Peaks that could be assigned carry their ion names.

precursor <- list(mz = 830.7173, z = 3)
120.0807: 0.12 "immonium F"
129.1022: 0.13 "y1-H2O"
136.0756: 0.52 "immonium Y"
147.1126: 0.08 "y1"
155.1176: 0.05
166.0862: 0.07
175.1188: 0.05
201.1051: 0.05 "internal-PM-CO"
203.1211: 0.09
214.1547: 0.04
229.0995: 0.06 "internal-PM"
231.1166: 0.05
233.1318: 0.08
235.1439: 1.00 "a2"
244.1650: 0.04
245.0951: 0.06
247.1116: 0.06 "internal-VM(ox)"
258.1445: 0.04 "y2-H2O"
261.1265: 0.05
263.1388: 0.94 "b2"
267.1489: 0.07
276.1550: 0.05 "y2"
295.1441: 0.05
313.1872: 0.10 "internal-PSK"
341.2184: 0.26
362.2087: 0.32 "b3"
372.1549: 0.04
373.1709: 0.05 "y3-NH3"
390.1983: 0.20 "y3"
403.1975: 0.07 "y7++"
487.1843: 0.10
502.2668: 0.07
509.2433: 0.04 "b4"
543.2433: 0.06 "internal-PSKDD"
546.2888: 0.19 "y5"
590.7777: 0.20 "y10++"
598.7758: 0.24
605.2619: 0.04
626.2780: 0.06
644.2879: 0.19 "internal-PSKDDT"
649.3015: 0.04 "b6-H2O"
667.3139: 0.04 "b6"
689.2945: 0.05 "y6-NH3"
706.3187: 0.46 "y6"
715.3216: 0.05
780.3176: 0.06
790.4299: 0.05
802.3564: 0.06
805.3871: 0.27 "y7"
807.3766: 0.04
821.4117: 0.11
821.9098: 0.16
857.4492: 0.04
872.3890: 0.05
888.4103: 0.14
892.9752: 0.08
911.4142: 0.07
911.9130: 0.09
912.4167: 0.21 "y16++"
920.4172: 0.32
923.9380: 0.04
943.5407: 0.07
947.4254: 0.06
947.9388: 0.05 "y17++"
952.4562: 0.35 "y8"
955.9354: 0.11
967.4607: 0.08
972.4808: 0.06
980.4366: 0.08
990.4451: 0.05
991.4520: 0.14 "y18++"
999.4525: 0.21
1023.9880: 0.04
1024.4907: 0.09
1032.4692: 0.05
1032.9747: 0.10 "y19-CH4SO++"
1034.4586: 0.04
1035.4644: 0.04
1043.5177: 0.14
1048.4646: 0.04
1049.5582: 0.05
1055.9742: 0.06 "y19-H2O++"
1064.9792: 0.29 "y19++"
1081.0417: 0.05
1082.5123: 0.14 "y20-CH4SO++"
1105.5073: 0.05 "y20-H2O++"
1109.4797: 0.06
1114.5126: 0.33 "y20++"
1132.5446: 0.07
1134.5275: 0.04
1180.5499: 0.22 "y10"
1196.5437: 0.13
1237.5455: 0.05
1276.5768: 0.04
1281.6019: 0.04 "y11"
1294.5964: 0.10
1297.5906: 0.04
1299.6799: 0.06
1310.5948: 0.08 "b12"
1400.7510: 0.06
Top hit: YVVM(ox)SAPSKDDTPMFVC(cam)GVNEK
Assignment confidence: 0.85
Alternative assignments: YVVMSAPSKDDTPM(ox)FVC(cam)GVNEK (0.15)
Mods: oxidation on M4 and carbamidomethylation on C17 | Chemical formula: C107H168N26O36S3 | Monoisotopic mass: 2489.1277 Da | Intensity explained: 61%

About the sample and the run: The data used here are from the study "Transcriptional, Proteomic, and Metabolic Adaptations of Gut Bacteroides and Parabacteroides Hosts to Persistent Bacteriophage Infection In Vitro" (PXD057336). For digestion, trypsin was used. Mass spectrometer: Orbitrap Exploris 480. Fragmentation method: HCD.